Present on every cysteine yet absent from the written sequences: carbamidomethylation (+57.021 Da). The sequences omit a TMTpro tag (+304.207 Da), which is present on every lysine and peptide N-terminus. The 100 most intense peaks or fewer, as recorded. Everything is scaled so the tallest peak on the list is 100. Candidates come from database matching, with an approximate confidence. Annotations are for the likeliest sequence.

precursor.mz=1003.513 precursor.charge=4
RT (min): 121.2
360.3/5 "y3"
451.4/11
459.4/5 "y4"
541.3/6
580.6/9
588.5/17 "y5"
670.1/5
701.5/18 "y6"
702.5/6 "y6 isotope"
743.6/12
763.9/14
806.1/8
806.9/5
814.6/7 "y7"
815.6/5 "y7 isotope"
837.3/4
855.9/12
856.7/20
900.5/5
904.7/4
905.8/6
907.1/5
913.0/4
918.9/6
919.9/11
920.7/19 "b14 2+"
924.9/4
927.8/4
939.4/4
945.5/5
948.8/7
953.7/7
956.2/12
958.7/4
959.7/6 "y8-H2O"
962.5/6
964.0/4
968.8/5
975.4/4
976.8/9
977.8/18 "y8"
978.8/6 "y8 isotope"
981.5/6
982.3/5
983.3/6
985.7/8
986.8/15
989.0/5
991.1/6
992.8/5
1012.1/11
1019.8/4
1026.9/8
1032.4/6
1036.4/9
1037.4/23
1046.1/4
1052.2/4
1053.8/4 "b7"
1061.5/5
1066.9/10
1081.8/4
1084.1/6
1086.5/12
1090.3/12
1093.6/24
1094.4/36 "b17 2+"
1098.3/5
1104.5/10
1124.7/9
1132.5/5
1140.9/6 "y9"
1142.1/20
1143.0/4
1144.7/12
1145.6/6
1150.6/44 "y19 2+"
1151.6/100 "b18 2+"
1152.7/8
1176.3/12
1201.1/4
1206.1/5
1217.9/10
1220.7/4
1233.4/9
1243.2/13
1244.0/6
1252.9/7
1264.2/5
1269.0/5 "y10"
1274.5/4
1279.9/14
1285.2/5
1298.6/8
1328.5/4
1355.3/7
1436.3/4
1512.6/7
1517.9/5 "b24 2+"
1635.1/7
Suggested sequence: VTQHLGIVGECNVQYALNPESEQYYIIEVNAR [99%]
Formula: C171[13C]7H277N45[15N]2O56S | Theoretical neutral mass: 4010.0169 Da | Bond coverage: 13 of 31 | Precursor neutral mass: 4010.023 Da | Residues the ladder does not order: V1-I7, V8-V13, Y15-L17, P19-E22, N30-R32

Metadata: The sample was obtained from Homo sapiens. Experimental condition: strain: Ramos; material: cells. Peptides were generated by digestion with trypsin. Fragment ions were generated by CID. Low-resolution MS/MS; allow 0.5 m/z on fragment masses.